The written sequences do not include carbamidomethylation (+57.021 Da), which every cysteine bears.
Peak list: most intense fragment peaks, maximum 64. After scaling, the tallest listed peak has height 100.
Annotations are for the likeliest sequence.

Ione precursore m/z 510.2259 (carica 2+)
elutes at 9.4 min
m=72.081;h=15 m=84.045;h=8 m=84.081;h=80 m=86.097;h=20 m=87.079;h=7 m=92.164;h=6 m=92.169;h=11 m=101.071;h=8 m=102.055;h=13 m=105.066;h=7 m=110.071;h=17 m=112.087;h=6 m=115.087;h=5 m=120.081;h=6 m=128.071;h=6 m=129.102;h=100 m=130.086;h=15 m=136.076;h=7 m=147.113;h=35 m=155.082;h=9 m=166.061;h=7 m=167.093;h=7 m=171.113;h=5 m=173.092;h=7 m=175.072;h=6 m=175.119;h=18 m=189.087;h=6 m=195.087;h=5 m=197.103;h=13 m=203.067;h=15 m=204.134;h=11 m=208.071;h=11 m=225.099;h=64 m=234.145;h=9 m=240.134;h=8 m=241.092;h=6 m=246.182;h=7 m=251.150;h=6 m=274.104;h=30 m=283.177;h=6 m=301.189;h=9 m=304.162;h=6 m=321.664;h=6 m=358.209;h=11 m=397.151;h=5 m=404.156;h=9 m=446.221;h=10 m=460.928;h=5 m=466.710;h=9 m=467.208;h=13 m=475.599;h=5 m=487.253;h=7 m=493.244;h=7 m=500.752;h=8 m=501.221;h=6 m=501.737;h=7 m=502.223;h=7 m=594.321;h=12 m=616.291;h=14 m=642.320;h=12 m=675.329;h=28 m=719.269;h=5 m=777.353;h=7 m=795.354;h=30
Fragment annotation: none made
Proposed sequence: no confident match

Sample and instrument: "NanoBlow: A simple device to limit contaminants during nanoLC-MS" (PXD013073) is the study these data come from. Sample: Mus musculus. Sample details: material: brain tryptic digest; dose: 100 ng peptide injected. Cleavage enzyme: trypsin. Note that the data were acquired on Q Exactive with HCD fragmentation.